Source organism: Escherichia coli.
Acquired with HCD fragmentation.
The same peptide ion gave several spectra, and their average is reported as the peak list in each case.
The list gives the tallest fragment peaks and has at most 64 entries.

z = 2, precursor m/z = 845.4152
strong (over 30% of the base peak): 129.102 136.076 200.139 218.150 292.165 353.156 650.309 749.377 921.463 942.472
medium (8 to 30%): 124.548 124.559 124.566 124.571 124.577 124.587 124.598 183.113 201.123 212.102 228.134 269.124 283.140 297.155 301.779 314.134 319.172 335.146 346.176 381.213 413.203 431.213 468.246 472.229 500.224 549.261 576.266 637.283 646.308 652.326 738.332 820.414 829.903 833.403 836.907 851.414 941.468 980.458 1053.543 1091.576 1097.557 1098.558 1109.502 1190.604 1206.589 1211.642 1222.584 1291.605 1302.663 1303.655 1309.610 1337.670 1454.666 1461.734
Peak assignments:
  136.076 imm(Y)
  200.139 y(2)-18
  201.123 y(2)-17
  218.150 y(2)
  335.146 b(3)-18
  353.156 b(3)
  381.213 y(3)
  468.246 y(4)
  472.229 a(4)
  500.224 b(4)
  637.283 b(5)
  646.308 b(11)-18^2+
  738.332 b(6)
  833.403 b(7)-18
  836.907 parent-17^2+
  851.414 b(7)
  980.458 b(8)
  1053.543 y(9)
  1109.502 b(9)
  1190.604 y(10)
  1222.584 b(10)
  1291.605 b(11)-18
  1309.610 b(11)
  1337.670 y(11)
  1454.666 b(12)-18
Proposed peptide: TNHFHTIEELSYKA
Match confidence: 0.99
Alternatives: none in contention
PTMs: none
Chemical formula: C76H112N20O24
Calculated monoisotopic mass: 1688.8158 Da
Cleavages seen: 10 of 13
Protein: ATP-dependent protease subunit HslV (hslV, P0A7B8)
Protein positions: 163-176
Species: Escherichia coli
Order taken from the database: T1-H3, K13-A14